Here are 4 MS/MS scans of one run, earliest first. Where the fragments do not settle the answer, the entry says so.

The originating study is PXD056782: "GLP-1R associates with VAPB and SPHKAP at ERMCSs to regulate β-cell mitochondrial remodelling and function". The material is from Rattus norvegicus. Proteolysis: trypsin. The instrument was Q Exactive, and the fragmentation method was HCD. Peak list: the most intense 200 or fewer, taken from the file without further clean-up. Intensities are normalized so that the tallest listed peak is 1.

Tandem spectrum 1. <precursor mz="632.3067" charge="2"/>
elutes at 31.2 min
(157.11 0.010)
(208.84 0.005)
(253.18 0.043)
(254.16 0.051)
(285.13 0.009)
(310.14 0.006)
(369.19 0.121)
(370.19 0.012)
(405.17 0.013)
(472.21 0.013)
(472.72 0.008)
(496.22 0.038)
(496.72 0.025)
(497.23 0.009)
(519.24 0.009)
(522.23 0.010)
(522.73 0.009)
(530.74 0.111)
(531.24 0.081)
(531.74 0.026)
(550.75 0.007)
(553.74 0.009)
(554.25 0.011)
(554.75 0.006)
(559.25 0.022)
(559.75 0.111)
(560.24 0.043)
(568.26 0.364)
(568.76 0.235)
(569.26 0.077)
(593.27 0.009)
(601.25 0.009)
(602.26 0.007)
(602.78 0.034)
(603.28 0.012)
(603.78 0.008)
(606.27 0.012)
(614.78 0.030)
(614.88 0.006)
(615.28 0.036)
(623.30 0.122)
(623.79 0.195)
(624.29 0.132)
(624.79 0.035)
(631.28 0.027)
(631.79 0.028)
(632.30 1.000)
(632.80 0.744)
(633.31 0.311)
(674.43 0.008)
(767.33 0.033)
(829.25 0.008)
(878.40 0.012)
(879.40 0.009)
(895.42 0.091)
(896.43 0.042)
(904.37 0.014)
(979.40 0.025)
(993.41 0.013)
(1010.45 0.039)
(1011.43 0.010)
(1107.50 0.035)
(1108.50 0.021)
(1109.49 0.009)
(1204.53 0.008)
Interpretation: RPDQQLQGDGK + a sodium ion in place of a proton (+21.982 Da) (site open), probability 90%
Protein: SERPINE1 mRNA-binding protein 1 (Serbp1, Q6AXS5)
Residues: 112-122
Identified fragments:
ion	m/z
b2	254.16
b3	369.19
b3 isotope	370.19
b9-NH3++	522.23
b9-NH3++ isotope	522.73
b9++	530.74
b9++ isotope	531.24
b9++ 2nd isotope	531.74
b10-NH3++	550.75
y10++	554.25
y10++ isotope	554.75
b10++	559.25
prec-H2O++	623.30
prec-NH3++	623.79
prec-NH3++ isotope	624.29
prec-NH3++ 2nd isotope	624.79
prec++	632.30
prec++ isotope	632.80
prec++ 2nd isotope	633.31
y8-NH3	878.40
y8-NH3 isotope	879.40
y8	895.42
y8 isotope	896.43
y9-NH3	993.41
y9	1010.45
y10	1107.50
y10 isotope	1108.50

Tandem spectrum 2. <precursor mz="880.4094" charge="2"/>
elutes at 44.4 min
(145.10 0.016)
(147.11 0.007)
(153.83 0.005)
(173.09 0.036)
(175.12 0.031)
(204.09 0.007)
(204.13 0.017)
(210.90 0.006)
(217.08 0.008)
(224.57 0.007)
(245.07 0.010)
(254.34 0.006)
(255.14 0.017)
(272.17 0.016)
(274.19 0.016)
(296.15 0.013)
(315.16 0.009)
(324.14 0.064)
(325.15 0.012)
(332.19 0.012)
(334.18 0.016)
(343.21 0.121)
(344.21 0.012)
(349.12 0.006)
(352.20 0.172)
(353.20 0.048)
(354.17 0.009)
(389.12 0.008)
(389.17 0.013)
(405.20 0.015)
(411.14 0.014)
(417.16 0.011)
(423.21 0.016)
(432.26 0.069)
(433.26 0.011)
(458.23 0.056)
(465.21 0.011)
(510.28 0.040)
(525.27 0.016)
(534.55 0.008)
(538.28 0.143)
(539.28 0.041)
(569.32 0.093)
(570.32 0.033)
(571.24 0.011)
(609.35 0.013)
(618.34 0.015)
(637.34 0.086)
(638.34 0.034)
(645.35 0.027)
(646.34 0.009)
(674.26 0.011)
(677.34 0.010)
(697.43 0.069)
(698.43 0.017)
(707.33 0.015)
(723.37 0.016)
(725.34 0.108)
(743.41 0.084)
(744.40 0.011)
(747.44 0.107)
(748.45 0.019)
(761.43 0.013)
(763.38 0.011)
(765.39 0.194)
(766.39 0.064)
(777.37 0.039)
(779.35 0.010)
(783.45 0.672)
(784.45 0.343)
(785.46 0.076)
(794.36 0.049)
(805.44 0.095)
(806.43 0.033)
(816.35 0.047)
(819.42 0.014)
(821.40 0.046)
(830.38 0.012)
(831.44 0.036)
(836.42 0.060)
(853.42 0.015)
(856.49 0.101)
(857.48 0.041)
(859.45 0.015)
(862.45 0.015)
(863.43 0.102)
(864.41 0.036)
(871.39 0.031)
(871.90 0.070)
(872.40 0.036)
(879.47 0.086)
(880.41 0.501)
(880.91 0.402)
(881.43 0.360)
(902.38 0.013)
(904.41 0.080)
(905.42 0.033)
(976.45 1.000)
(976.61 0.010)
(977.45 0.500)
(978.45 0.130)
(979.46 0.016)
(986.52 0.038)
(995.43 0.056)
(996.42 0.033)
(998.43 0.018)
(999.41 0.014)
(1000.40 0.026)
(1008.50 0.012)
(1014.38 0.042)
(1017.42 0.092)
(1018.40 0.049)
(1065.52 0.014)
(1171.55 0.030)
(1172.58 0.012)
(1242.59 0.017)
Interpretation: TATDEAYKDPSNLQGK, carrying a sodium ion in place of a proton (+21.982 Da) at an undetermined site, probability 40%
Identified fragments:
ion	m/z
a2	145.10
y1	147.11
b2	173.09
y2	204.13
y3-NH3	315.16
y3	332.19
b4	389.17
b6-H2O	571.24
y6	646.34
y7	743.41
y14++	794.36
prec-H2O++	871.39
prec-NH3++	871.90
prec-NH3++ isotope	872.40
prec++	880.41
prec++ isotope	880.91
b9-H2O	999.41
b9-NH3	1000.40
y9	1008.50
b9	1017.42
y10	1171.55
y11	1242.59

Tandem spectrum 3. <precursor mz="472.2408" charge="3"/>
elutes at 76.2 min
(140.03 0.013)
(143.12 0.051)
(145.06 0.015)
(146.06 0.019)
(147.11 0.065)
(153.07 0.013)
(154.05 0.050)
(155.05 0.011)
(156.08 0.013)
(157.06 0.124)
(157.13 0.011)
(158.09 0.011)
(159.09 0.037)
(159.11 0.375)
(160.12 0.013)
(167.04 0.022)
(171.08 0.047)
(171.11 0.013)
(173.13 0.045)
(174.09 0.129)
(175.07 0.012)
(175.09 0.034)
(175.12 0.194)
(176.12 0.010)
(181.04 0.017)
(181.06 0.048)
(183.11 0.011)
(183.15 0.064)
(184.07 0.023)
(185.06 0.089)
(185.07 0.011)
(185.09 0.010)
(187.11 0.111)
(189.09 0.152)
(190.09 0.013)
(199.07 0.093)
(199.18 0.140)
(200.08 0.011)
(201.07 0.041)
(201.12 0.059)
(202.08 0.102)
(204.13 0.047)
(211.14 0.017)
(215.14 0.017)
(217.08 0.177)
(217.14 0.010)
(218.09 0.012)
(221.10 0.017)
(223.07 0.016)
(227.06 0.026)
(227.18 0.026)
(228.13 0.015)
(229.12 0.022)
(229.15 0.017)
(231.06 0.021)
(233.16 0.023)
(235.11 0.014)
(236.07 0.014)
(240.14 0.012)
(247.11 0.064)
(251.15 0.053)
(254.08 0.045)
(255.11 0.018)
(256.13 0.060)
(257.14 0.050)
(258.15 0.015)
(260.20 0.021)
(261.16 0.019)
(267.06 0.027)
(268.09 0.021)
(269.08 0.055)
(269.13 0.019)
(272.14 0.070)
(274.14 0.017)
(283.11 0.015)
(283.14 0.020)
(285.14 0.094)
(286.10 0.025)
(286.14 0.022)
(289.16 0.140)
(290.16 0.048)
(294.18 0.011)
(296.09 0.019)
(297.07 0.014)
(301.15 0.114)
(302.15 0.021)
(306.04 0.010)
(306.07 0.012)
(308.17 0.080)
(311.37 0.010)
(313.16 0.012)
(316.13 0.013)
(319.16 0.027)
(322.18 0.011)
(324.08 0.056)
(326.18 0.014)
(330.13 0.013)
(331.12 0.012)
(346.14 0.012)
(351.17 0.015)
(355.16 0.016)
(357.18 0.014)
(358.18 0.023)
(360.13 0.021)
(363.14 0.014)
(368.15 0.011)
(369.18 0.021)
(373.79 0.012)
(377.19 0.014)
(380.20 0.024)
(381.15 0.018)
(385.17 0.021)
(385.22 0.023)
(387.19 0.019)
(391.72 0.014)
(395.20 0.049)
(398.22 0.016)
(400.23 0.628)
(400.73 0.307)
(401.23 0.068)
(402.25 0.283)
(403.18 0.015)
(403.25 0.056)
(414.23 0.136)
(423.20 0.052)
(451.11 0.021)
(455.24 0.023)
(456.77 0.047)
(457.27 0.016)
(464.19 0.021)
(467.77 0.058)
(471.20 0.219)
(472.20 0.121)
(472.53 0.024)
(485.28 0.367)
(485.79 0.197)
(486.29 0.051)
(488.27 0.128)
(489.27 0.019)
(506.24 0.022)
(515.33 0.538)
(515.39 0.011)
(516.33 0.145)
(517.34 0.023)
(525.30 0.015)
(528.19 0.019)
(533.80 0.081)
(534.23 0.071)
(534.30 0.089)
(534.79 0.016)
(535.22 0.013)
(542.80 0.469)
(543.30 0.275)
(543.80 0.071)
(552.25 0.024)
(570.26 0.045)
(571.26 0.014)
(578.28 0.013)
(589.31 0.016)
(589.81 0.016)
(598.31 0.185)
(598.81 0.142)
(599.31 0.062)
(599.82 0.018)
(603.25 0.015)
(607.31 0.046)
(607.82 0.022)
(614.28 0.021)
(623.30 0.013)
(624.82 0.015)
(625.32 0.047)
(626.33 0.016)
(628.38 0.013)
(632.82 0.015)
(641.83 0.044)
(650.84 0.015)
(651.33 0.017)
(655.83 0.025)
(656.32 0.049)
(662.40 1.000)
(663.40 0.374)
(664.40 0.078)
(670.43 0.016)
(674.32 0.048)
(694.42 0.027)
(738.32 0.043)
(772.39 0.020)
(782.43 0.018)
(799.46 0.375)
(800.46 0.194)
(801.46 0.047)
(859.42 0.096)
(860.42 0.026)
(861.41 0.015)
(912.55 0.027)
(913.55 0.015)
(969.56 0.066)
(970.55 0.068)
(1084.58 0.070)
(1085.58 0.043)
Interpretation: NSEN(deam)GIHFLLNR, probability 99%
Modifications: deamidation on N4
Calculated mass: 1413.7001 Da
Precursor mass error: +0.3 ppm
Explained intensity: 64%
Protein: G-rich sequence factor 1 (Grsf1, A0A8I6G4I5)
Residues: 322-333
Order taken from the database: none
Identified fragments:
ion	m/z
int GI-CO	143.12
y1-NH3	158.09
int GI	171.11
a2	174.09
y1	175.12
y1 isotope	176.12
b2-H2O	184.07
b2-NH3	185.06
int SE-CO	189.09
int SE-CO isotope	190.09
int SE-H2O	199.07
int LL-CO	199.18
int SE-H2O isotope	200.08
b2	202.08
int SE	217.08
int SE isotope	218.09
int LL	227.18
int LN	228.13
int FL-CO	233.16
int IH	251.15
int HF-CO	257.14
int FL	261.16
y2-NH3	272.14
int HF	285.14
int HF isotope	286.14
y2	289.16
int GIH	308.17
b3	331.12
y3-NH3	385.22
y6-NH3++	391.72
int IHF	398.22
y6++	400.23
y6++ isotope	400.73
y3	402.25
y3 isotope	403.25
int N(deam)GIH	423.20
int GIHF	455.24
y7++	456.77
y7++ isotope	457.27
y8++	485.28
y8++ isotope	485.79
y8++ 2nd isotope	486.29
y4	515.33
y4 isotope	516.33
y4 2nd isotope	517.34
y9++	542.80
y9++ isotope	543.30
y9++ 2nd isotope	543.80
y10-H2O++	598.31
y10-H2O++ isotope	598.81
y10-H2O++ 2nd isotope	599.31
y10-H2O++ 3rd isotope	599.82
y10++	607.31
y10++ isotope	607.82
y11-H2O++	641.83
y11++	650.84
y5	662.40
y5 isotope	663.40
y5 2nd isotope	664.40
y6-NH3	782.43
y6	799.46
y6 isotope	800.46
y6 2nd isotope	801.46
y7	912.55
y7 isotope	913.55
y8	969.56
y9	1084.58
y9 isotope	1085.58

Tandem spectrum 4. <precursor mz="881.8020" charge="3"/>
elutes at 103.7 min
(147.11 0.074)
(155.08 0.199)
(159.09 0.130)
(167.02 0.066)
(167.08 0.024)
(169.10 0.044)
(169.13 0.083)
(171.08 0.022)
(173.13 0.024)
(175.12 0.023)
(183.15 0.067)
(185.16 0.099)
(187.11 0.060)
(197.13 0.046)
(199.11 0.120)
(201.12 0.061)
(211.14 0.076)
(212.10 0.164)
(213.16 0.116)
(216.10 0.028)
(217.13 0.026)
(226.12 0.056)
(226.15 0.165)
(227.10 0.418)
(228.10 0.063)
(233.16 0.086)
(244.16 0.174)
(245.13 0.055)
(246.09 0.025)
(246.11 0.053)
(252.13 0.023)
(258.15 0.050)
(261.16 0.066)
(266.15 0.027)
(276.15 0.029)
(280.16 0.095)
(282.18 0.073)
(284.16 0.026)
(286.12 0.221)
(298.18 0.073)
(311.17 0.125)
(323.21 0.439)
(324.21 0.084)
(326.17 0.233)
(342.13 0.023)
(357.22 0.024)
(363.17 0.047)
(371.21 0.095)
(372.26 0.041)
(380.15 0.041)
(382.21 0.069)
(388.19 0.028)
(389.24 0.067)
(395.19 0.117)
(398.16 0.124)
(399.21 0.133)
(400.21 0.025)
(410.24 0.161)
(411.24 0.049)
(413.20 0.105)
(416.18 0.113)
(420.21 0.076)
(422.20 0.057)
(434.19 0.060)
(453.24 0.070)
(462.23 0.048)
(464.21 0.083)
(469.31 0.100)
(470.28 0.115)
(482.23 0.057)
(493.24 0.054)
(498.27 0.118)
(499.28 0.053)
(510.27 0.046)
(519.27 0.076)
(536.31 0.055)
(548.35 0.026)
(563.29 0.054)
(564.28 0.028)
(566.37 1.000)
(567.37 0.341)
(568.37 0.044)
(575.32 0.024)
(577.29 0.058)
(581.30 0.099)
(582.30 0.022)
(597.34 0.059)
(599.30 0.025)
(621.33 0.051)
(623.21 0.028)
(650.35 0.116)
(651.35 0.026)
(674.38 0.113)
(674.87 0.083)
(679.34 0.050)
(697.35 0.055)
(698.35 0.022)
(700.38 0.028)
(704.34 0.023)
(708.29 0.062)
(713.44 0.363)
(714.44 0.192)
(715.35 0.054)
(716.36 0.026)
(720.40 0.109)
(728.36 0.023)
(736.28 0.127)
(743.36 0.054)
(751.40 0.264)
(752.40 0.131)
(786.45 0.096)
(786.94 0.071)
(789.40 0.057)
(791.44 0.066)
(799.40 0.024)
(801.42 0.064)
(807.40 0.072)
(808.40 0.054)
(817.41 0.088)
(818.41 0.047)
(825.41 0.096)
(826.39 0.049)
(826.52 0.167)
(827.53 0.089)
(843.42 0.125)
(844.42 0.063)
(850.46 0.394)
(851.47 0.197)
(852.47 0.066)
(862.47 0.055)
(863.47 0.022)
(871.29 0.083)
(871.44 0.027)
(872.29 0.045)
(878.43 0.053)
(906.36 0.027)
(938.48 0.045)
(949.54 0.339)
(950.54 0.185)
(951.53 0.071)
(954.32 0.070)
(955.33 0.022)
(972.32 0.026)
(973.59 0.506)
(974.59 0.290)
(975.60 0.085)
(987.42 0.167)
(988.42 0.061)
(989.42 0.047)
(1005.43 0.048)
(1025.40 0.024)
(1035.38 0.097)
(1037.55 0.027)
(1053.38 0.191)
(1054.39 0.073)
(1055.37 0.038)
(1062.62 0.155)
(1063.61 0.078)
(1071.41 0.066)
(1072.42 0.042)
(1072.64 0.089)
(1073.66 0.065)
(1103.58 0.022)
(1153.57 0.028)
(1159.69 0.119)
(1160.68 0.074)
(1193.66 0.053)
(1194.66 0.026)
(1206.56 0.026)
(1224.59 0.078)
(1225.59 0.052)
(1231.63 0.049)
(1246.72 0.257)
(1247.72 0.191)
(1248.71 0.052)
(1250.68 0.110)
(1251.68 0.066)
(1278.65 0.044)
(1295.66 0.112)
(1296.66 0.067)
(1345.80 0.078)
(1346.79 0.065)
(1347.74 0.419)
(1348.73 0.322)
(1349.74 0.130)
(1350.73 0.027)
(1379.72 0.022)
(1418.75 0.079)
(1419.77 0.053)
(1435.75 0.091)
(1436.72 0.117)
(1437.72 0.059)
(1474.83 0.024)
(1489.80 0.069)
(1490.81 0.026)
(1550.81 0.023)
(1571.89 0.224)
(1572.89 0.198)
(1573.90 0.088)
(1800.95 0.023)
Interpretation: SGTSTPLAQPNVAAPGMLVVTNFLEK selected as M+1, probability 99%
Modifications: none
Calculated mass: 2641.3785 Da
Explained intensity: 31%
Protein: AFG2 AAA ATPase homolog A (Afg2a, A0A8I6A2A6)
Residues: 28-53
Order taken from the database: S1-T3, S4-T5, P6-A8, P10-V12
Identified fragments:
ion	m/z
y1	147.11
int APG	226.12
b3	246.11
y2-H2O	258.15
y2	276.15
int PLA	282.18
int PGM	286.12
int PNV	311.17
int TNF	363.17
int PNVA	382.21
y3	389.24
int PGML	399.21
int PGML isotope	400.21
int PLAQ	410.24
int PLAQ isotope	411.24
b5-H2O	416.18
b5	434.19
int PNVAA	453.24
int VTNF	462.23
int PGMLV	498.27
int PGMLV isotope	499.28
y4-NH3	519.27
y4	536.31
y10++	597.34
y5	650.35
y12++	674.38
b8-H2O	697.35
b8-H2O isotope	698.35
b8	715.35
b8 isotope	716.36
y6	751.40
y6 isotope	752.40
b9-H2O	825.41
b9-NH3	826.39
b9	843.42
b9 isotope	844.42
y7	850.46
y7 isotope	851.47
y7 2nd isotope	852.47
y8	949.54
y8 isotope	950.54
y9	1062.62
b12	1153.57
y10	1193.66
y10 isotope	1194.66
y11	1250.68
y11 isotope	1251.68
b14-NH3	1278.65
b14	1295.66
b14 isotope	1296.66
y12	1347.74
y12 isotope	1348.73
y12 2nd isotope	1349.74
y12 3rd isotope	1350.73
y13	1418.75
y14	1489.80
y14 isotope	1490.81